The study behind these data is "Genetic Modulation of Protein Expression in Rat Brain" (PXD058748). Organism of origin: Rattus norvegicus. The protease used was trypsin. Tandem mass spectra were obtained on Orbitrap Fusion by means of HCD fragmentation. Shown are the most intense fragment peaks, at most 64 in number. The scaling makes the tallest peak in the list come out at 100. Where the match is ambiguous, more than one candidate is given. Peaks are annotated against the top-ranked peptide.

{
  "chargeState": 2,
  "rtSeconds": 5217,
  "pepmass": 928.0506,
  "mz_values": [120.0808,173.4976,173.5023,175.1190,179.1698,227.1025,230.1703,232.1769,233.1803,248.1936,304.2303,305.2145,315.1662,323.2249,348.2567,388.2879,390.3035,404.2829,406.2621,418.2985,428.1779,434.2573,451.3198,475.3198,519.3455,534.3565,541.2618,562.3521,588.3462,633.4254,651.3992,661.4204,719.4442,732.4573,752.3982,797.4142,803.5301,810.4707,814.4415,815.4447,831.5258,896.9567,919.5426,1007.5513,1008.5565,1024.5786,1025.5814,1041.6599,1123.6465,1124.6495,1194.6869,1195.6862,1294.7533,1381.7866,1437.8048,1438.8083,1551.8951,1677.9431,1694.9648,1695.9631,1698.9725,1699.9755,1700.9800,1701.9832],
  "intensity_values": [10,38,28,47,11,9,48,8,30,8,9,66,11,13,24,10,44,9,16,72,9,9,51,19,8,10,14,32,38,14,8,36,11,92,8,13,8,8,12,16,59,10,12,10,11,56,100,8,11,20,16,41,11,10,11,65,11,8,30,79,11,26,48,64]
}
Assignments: 732.4573 = b5, 418.2985 = b1, 305.2145 = cleaved tag, 831.5258 = b6, 1024.5786 = y9, 175.1190 = y1, 390.3035 = a1, 588.3462 = y5, 661.4204 = b4, 562.3521 = b3, 475.3198 = b2, 1194.6869 = y11, 541.2618 = internal PESNI, 633.4254 = a4, 797.4142 = y7-NH3, 814.4415 = y7, 919.5426 = parent-NH3^2, 1008.5565 = y9-NH3+i, 315.1662 = internal SNI, 1123.6465 = y10, 1437.8048 = y14, 1007.5513 = y9-NH3, 534.3565 = a3, 428.1779 = internal PESN, 803.5301 = a6, 1041.6599 = b8
Candidate peptides:
1. [+304.2071]-LGSVAVPLPESNIVR [99%]
Elemental formula: C77[13C]7H144N20[15N]2O24
Mass error: -1.8 ppm
Share of listed intensity explained: 44%
Bonds covered: 9 of 14
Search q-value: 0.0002
From protein: Galanin peptides (Gal, P10683)